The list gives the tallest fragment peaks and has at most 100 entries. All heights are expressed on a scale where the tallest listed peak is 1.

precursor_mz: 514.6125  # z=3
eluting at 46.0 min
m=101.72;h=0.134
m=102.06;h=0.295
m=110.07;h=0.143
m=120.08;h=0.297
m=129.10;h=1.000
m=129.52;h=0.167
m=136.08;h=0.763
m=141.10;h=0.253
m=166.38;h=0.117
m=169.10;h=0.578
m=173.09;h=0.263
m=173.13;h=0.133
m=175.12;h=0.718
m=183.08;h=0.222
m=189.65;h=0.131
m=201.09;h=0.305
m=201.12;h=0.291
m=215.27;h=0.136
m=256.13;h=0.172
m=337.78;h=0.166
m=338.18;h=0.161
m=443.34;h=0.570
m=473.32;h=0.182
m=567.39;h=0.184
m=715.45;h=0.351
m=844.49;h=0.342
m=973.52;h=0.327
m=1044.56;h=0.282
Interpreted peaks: 102.06 a1; 173.09 a2; 175.12 y1; 183.08 b2-H2O; 201.09 b2; 256.13 int(SPA); 473.32 y4; 715.45 y6; 844.49 y7; 973.52 y8
Peptide: EAISPAEELEGLKR (confidence 99%)
Mods: none
Explained intensity: 37%
Neutral mass: 1540.816 Da

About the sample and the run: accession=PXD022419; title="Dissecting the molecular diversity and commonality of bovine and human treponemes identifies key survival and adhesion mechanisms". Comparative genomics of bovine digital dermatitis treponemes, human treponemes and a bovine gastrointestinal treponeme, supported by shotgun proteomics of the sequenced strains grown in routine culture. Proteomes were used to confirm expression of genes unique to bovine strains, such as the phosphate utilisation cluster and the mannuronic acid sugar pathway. Sample conditions: material: cell pellet. The peptides come from proteins digested with trypsin. Instrument of acquisition: Q Exactive.